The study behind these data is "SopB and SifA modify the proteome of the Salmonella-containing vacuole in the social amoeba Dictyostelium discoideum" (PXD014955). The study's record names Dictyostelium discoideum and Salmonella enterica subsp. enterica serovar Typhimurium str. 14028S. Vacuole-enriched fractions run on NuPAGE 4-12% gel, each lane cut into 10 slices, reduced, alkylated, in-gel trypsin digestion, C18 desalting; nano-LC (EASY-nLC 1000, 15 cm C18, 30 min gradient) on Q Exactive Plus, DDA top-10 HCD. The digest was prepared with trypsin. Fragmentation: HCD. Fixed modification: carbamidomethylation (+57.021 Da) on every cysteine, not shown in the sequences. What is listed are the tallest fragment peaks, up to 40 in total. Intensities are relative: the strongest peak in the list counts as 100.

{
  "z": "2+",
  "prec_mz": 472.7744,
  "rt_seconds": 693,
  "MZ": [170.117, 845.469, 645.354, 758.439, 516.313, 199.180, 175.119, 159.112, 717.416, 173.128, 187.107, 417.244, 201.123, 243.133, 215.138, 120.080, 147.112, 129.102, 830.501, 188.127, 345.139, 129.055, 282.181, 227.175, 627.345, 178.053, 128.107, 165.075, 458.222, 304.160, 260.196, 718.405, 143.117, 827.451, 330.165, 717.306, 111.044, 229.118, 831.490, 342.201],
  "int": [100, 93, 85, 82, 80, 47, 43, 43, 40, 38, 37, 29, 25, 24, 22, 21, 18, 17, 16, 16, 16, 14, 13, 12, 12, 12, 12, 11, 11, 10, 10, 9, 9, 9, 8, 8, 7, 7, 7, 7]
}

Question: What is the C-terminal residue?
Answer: Arginine, written R.

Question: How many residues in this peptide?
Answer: The peptide is 8 residues long.

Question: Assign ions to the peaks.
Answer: y1 = 175.119, y2 = 304.160, y3 = 417.244, y4 = 516.313, y5 = 645.354, y6 = 758.439, y7 = 845.469, b2 = 187.107, y5-H2O = 627.345, y7-H2O = 827.451, b3-H2O = 282.181, a2 = 159.112, internal SL-CO = 173.128, internal SL = 201.123, internal LE-CO = 215.138, internal EV = 229.118, internal LE = 243.133, internal SLE = 330.165, internal LEV = 342.201

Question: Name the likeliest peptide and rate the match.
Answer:
  VSLEVIER: 99%

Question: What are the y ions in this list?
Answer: y1, y2, y3, y4, y5, y6 and y7.

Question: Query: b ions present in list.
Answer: b2.

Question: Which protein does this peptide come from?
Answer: formate--tetrahydrofolate ligase (fthS, Q54G53, Dictyostelium discoideum), residues 54 to 61.

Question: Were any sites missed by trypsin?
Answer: Missed cleavages: none.